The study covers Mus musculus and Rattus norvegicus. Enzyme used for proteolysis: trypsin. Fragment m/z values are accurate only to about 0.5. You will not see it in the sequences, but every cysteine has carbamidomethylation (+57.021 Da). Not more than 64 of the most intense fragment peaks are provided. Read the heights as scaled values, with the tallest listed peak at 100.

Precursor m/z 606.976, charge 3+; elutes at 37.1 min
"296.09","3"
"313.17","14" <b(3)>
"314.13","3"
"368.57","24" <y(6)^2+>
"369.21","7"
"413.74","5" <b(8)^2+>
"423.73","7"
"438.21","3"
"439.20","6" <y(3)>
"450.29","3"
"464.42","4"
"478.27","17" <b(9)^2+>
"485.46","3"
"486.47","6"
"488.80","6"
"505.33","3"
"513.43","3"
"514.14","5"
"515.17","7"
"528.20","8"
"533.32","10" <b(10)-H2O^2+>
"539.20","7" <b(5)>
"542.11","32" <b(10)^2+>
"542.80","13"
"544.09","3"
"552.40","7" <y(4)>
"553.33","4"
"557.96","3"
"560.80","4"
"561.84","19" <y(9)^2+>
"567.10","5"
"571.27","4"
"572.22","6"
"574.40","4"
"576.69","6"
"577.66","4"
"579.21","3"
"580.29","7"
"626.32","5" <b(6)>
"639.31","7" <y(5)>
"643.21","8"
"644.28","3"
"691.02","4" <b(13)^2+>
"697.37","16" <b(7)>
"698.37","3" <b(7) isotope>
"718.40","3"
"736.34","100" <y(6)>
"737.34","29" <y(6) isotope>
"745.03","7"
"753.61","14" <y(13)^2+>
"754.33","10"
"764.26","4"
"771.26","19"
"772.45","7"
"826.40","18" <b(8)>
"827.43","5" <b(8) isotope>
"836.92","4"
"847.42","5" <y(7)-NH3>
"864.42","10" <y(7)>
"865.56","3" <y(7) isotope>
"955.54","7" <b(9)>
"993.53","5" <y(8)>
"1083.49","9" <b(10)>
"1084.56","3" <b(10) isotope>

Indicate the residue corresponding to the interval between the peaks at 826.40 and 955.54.
The gap equals 129.14 and corresponds to glutamate (E), which has a residue mass of 129.04.

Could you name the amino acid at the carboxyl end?
Residue: lysine (K).

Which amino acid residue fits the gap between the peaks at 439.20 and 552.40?
Difference 113.20, in line with leucine or isoleucine (L/I) (residue mass 113.08).

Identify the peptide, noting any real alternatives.
KALPESAEEQPSLYEK, high, 99%

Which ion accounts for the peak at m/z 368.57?
m/z 368.57: y(6)^2+, the last 6 residues (PSLYEK), charge 2+.